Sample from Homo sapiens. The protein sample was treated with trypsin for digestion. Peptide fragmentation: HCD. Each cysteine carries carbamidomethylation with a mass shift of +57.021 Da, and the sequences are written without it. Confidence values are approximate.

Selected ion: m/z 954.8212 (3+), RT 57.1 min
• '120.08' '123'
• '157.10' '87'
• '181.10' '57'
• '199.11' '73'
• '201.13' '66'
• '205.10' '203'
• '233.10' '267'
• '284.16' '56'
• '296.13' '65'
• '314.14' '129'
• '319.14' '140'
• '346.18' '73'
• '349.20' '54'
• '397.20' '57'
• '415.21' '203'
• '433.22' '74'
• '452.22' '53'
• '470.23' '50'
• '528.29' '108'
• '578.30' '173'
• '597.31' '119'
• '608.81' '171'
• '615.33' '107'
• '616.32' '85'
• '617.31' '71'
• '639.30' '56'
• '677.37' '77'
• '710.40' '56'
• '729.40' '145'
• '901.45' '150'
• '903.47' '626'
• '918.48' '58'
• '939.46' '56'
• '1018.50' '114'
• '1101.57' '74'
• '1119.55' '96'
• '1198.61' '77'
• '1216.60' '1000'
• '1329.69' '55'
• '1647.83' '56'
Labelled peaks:
120.08 imm(F)
181.10 internal-PT-H2O
199.11 internal-PT
201.13 internal-IS
205.10 a2
233.10 b2
296.13 internal-DPT-H2O
314.14 internal-DPT
319.14 internal-FGN
346.18 b3
349.20 y3
415.21 b4-H2O
433.22 b4
528.29 b5-H2O
578.30 y5
608.81 y11 2+
615.33 b6-H2O
616.32 internal-PTVFGN
639.30 internal-PTDPEV
677.37 y6
903.47 y8
918.48 b9
1018.50 y9
1119.55 y10
1216.60 y11
1329.69 y12
1647.83 y15
Rank 1: TMISLSIGDPTVFGNLPTDPEVTQAMK
Probability: 0.99
Competing matches: n/a
PTMs: none | Calculated mass: 2861.4191 Da | Matched intensity: 80% | Backbone bonds with an ion: 13 of 26 | Protein match: Tyrosine aminotransferase (TAT, P17735) | Position in protein: 72-98 | Protein's organism: Homo sapiens | Observed mass: 2861.442 Da | Stretches of unproven order: T1-M2, L5-D9, P10-V12, F13-N15, P20-E21, T23-Q24, A25-K27